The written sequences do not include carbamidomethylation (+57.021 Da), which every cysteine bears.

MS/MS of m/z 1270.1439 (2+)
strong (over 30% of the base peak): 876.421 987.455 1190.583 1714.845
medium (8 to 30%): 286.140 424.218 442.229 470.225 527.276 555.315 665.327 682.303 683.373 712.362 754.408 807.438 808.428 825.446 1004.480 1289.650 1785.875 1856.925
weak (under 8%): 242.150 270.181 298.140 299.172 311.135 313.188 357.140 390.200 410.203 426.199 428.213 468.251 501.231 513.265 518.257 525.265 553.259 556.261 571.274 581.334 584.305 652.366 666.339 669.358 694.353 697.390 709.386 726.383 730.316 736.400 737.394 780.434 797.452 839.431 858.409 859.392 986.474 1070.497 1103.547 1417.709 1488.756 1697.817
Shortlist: {"GVLGDLQAAPEAQVSVQPNFQQDK": "99%"}
Mods: none
Chemical formula: C110H175N31O38
Precursor error: +0.7 ppm
Backbone bonds with an ion: 16 of 23
Protein match: Prostaglandin-H2 D-isomerase (PTGDS, P41222)
Location: 15-38
Protein's organism: Homo sapiens
Order not fixed by the main ion series: G1-L3, G4-D5, P10-E11, P18-N19, Q22-K24
Peak annotations: 242.15 internal LQ, 270.18 b3, 286.14 internal LGD, 298.14 internal APE, 299.17 internal AQV, 313.19 internal LQA, 390.20 y3, 424.22 b5-H2O, 426.20 internal PEAQ, 428.21 internal DLQA, 442.23 b5, 501.23 y4-NH3, 518.26 y4, 525.27 internal PEAQV, 555.32 b6, 665.33 y5, 666.34 b7-NH3, 683.37 b7, 730.32 internal PNFQQD, 736.40 b8-H2O, 754.41 b8, 797.45 a9, 807.44 b9-H2O, 808.43 b9-NH3, 825.45 b9, 858.41 y7-H2O, 859.39 y7-NH3, 876.42 y7, 986.47 y8-H2O, 987.46 y8-NH3, 1004.48 y8, 1103.55 y9, 1190.58 y10, 1289.65 y11, 1417.71 y12, 1488.76 y13, 1697.82 y15-NH3, 1714.85 y15, 1785.88 y16, 1856.93 y17

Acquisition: In terms of species, the sample is from Homo sapiens. Peptide fragmentation: HCD.